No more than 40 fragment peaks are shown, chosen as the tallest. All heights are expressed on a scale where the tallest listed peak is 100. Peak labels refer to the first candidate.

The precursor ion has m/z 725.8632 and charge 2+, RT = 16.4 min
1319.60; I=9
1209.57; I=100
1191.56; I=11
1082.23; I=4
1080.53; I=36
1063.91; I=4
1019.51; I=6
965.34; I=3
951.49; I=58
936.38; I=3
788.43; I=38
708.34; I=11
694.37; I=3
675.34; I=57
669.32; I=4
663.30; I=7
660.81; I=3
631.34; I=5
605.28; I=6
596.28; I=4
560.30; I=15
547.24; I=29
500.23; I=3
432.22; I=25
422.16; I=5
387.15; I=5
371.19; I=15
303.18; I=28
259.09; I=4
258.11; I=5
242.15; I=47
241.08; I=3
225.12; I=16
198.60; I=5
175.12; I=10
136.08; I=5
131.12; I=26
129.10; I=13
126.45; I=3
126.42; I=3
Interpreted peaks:
  175.12 y1 +R
  303.18 y2 +Q
  432.22 y3 +E
  547.24 y4 +D
  675.34 y5 +K
  788.43 y6 +I
  951.49 y7 +Y
  1080.53 y8 +E
  1209.57 y9 +E
  669.32 y10^2+ +Q
  242.15 b2 +LQ
  371.19 b3 +E
  500.23 b4 +E
  663.30 b5 +Y
  1191.56 y9-18
  596.28 y9-18^2+
  660.81 y10-17^2+
  225.12 b2-17
  241.08 int(EE-18)
  258.11 int(QE)
  259.09 int(EE)
  387.15 int(QEE)
  422.16 int(EEY)
  136.08 imm Y
Peptide call: LQEEYIKDEQR (confident)
PTMs: none
Elemental formula: C62H99N17O23
Calculated mass: 1449.7100 Da
Error: +1.3 ppm
Matched intensity: 81%
Bond coverage: 10 of 10
Source protein: 26S proteasome regulatory subunit 6B homolog (SMACR_03700, A0A8S9A389)
Residues: 56-66

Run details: This sample is of Sordaria macrospora origin. Sample details: strain: R19027 (wild type); genotype: wild type; genome: PRJNA391581; material: mycelium; time: 7 days; medium: BMM liquid medium; method: trypsin digestion, pH 8. Peptides were produced with trypsin as the protease.